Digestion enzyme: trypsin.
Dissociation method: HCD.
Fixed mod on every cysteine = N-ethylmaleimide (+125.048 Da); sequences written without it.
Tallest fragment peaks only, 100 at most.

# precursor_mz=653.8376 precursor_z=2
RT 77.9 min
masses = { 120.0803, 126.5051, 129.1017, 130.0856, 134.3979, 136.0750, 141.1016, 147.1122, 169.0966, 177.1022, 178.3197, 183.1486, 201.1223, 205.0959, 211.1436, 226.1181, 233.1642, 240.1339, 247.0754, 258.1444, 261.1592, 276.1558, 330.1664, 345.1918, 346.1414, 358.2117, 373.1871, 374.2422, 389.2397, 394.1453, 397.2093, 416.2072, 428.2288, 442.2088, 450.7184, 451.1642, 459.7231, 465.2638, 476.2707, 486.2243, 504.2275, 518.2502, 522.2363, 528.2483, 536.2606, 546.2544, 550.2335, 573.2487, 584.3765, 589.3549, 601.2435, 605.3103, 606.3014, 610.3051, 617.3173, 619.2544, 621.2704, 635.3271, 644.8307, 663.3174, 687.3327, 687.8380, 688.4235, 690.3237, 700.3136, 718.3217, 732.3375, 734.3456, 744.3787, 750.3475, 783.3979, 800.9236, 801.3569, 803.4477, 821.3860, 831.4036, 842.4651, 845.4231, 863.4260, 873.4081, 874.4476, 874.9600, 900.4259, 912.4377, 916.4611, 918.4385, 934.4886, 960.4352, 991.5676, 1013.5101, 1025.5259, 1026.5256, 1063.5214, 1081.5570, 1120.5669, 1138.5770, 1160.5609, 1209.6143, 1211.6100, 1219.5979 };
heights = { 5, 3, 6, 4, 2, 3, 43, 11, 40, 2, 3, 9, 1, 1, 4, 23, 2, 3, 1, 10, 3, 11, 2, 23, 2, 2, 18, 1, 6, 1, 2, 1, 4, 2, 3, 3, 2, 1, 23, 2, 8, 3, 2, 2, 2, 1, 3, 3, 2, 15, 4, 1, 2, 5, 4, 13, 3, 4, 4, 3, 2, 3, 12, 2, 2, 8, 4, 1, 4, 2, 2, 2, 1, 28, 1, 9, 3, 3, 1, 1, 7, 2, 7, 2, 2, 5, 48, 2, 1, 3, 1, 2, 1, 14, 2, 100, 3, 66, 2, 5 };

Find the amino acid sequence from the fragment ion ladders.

At charge 2+, a precursor m/z of 653.8376 gives a neutral mass of 1305.661 Da.

y ions, from the C-terminus, starting at water plus a proton (19.018):
y1 147.1122: +128.0944 = K
y2 276.1558: +129.0436 = E
y3 389.2397: +113.0839 = L/I
y4 476.2707: +87.0310 = S
y5 589.3549: +113.0842 = L/I
y6 688.4235: +99.0686 = V
y7 803.4477: +115.0242 = D
y8 934.4886: +131.0409 = M
y9 1081.5570: +147.0684 = F
y10 1138.5770: +57.0200 = G
y11 1209.6143: +71.0373 = A
Gap between the last y ion and the whole peptide (MH+): 97.05 = P

Here is the b series, read from the N-terminus and starting from a proton (1.007):
b2 169.0966: +168.0893 = possibly A + P (order not shown)
b3 226.1181: +57.0215 = G
b4 373.1871: +147.0690 = F
b5 504.2275: +131.0404 = M
b6 619.2544: +115.0269 = D
b7 718.3217: +99.0673 = V
b8 831.4036: +113.0819 = L/I
b9 918.4385: +87.0349 = S
b11 1160.5609: +242.1224 = possibly E + L/I, or K + N (order not shown)
Between the last b ion and the whole peptide (MH+ - H2O): 128.10 = K

The spectrum matches PAGFMDVISIEK, whose calculated mass is 1305.664 Da. The mass differences alone cannot distinguish L from I.

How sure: firm, 99%
Peaks accounted for: y(1) = 147.1122; y(2) = 276.1558; y(3) = 389.2397; y(4) = 476.2707; y(5) = 589.3549; y(6) = 688.4235; y(7) = 803.4477; y(8) = 934.4886; y(9) = 1081.5570; y(10) = 1138.5770; y(11) = 1209.6143; y(11)^2+ = 605.3103; b(2) = 169.0966; b(3) = 226.1181; b(4) = 373.1871; b(5) = 504.2275; b(6) = 619.2544; b(7) = 718.3217; b(8) = 831.4036; b(9) = 918.4385; b(11) = 1160.5609; y(1)-H2O = 129.1017; y(1)-NH3 = 130.0856; y(2)-H2O = 258.1444; y(10)-H2O = 1120.5669; b(6)-H2O = 601.2435; b(7)-H2O = 700.3136; b(9)-H2O = 900.4259; b(10)-H2O = 1013.5101; a(2) = 141.1016; a(4) = 345.1918; a(7) = 690.3237; p-H2O^2+ = 644.8307; int. GF-CO = 177.1022; int. IS = 201.1223; int. GF = 205.0959; int. MD = 247.0754; int. SIE = 330.1664; int. MDV = 346.1414; int. FMD = 394.1453; int. GFMD = 451.1642; imm F = 120.0803